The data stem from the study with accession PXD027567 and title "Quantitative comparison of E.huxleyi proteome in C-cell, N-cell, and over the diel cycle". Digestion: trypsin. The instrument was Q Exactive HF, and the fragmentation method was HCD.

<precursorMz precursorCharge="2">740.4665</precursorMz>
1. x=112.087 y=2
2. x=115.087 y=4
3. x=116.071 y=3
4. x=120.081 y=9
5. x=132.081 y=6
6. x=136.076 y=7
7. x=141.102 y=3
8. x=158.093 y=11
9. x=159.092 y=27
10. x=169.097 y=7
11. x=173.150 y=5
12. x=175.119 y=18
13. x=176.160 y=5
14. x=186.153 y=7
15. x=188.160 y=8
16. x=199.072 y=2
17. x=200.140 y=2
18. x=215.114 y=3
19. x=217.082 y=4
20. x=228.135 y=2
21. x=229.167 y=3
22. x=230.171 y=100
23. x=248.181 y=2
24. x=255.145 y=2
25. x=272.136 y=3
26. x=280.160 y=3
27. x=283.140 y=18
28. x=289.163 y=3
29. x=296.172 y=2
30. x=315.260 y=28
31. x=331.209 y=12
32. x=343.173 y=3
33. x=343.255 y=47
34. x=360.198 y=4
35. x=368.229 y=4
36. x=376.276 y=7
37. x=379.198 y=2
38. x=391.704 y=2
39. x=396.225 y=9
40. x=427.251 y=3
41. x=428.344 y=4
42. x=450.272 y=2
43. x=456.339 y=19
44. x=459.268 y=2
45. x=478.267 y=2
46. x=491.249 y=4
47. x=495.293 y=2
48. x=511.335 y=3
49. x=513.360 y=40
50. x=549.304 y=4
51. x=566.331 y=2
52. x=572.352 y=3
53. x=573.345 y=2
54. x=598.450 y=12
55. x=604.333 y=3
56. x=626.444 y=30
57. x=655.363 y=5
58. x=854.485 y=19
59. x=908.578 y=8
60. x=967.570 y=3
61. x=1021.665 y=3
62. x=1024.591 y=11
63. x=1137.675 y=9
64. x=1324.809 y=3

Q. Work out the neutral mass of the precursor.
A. The m/z less the proton mass (1.00728), all multiplied by 2, is 1478.918 Da.

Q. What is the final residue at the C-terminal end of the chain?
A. Arginine, i.e. R.

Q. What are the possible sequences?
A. [TMT6plex]-LLGLPANLVAGGR (firm)

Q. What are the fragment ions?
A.
175.119 y(1)
289.163 y(3)
360.198 y(4)
459.268 y(5)
572.352 y(6)
854.485 y(9)
967.570 y(10)
1024.591 y(11)
1137.675 y(12)
343.255 b(1)
456.339 b(2)
513.360 b(3)
626.444 b(4)
908.578 b(7)
1021.665 b(8)
158.093 y(1)-NH3
215.114 y(2)-NH3
272.136 y(3)-NH3
343.173 y(4)-NH3
315.260 a(1)
428.344 a(2)
598.450 a(4)
141.102 internal PA-CO
169.097 internal PA
200.140 internal NL-CO
228.135 internal NL
283.140 internal PAN
396.225 internal LPAN
495.293 internal PANLV
566.331 internal PANLVA
112.087 immonium R-NH3
230.171 tag ion

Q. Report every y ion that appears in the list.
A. y1, y3, y4, y5, y6, y9, y10, y11 and y12.

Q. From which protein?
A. Light harvesting protein (EHUX00137_LOCUS34264, A0A7S3TAA1), residues 141 to 153 (other genes whose proteins hold it: 1).

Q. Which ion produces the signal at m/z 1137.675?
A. m/z 1137.675: y(12), the last 12 residues (LGLPANLVAGGR), charge 1+.

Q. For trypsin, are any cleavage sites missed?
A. There are none.